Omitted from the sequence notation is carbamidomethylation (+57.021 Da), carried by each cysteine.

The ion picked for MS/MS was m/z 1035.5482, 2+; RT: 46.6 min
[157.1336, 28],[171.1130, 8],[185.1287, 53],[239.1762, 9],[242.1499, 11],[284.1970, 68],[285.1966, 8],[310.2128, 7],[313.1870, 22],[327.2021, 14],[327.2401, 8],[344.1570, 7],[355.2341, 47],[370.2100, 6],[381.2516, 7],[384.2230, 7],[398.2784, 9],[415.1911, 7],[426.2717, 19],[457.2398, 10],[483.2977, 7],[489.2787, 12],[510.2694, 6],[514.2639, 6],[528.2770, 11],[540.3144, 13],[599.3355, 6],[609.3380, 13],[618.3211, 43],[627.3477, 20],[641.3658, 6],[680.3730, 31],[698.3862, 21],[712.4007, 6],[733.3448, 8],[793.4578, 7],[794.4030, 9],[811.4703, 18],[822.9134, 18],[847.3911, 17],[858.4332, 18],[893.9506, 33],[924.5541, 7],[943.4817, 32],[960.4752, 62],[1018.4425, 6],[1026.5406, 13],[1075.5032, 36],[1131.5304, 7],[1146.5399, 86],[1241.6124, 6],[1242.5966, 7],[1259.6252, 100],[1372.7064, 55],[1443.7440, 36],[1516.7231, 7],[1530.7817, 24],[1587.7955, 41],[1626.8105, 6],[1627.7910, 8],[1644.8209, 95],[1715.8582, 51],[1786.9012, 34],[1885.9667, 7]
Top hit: AIVAAGGSAIIADLNDERGEK
Confidence: firm
Molecular formula: C87H148N26O32
Calculated mass: 2069.0753 Da
Precursor mass error: +3.2 ppm
Cleavages seen: 16 of 20
Source protein: 3-hydroxyacyl-CoA dehydrogenase type II (Short-chain type dehydrogenase/reductase) (FRAAL3518, Q0RJZ9)
Position in protein: 24-44
Taxon: Frankia alni
Annotated peaks:
* 489.2787 = y4
* 618.3211 = y5
* 733.3448 = y6
* 847.3911 = y7
* 960.4752 = y8
* 1075.5032 = y9
* 1146.5399 = y10
* 1259.6252 = y11
* 1372.7064 = y12
* 1443.7440 = y13
* 1530.7817 = y14
* 1587.7955 = y15
* 794.4030 = y15++
* 1644.8209 = y16
* 822.9134 = y16++
* 1715.8582 = y17
* 858.4332 = y17++
* 1786.9012 = y18
* 893.9506 = y18++
* 1885.9667 = y19
* 943.4817 = y19++
* 185.1287 = b2
* 284.1970 = b3
* 355.2341 = b4
* 426.2717 = b5
* 483.2977 = b6
* 540.3144 = b7
* 627.3477 = b8
* 698.3862 = b9
* 811.4703 = b10
* 924.5541 = b11
* 1241.6124 = y11-H2O
* 1242.5966 = y11-NH3
* 1626.8105 = y16-H2O
* 1627.7910 = y16-NH3
* 609.3380 = b8-H2O
* 680.3730 = b9-H2O
* 793.4578 = b10-H2O
* 157.1336 = a2
* 327.2401 = a4
* 398.2784 = a5
* 1026.5406 = p-H2O++
* 171.1130 = internal VA
* 242.1499 = internal VAA

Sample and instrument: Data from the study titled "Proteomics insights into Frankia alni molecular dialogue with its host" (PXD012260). In terms of species, the sample is from Frankia alni ACN14a. Experimental condition: strain: ACN14a. Enzyme used for proteolysis: trypsin. Which instrument? Q Exactive.